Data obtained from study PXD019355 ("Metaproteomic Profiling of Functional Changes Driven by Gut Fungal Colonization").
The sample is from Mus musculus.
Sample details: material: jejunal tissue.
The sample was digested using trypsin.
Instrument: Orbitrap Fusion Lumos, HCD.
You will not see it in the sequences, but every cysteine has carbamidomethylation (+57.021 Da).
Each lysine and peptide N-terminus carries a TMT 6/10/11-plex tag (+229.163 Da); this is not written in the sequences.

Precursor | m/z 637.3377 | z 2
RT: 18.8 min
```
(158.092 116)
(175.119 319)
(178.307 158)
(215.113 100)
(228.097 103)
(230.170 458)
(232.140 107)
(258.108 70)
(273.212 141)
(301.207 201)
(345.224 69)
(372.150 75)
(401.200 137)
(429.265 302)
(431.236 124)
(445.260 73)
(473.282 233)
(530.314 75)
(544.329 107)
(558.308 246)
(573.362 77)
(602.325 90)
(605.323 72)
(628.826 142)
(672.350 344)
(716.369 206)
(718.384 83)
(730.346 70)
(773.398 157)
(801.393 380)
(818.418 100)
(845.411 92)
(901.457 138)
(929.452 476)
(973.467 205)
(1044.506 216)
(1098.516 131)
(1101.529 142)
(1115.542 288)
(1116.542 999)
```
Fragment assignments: y(1) (175.119) | y(2) (232.140) | y(3) (345.224) | y(4) (473.282) | y(5) (602.325) | y(6) (716.369) | y(7) (845.411) | y(8) (973.467) | b(1) (301.207) | b(2) (429.265) | b(3) (558.308) | b(4) (672.350) | b(5) (801.393) | b(6) (929.452) | y(1)-NH3 (158.092) | y(2)-NH3 (215.113) | a(1) (273.212) | a(3) (530.314) | a(5) (773.398) | a(6) (901.457) | parent-NH3 2+ (628.826) | internal-QE (258.108) | internal-QEN (372.150) | intact tag (230.170)
Sequence: AQENEQIGR, 99%
Modified residues: only the fixed ones
Chemical formula: C49[13C]4H89N16[15N]O19
Calculated mass: 1272.6625 Da
Explained intensity: 62%
Backbone bonds with an ion: 8 of 8
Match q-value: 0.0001
Species: Mus musculus
Observed mass: 1272.661 Da
Order not fixed by the main ion series: none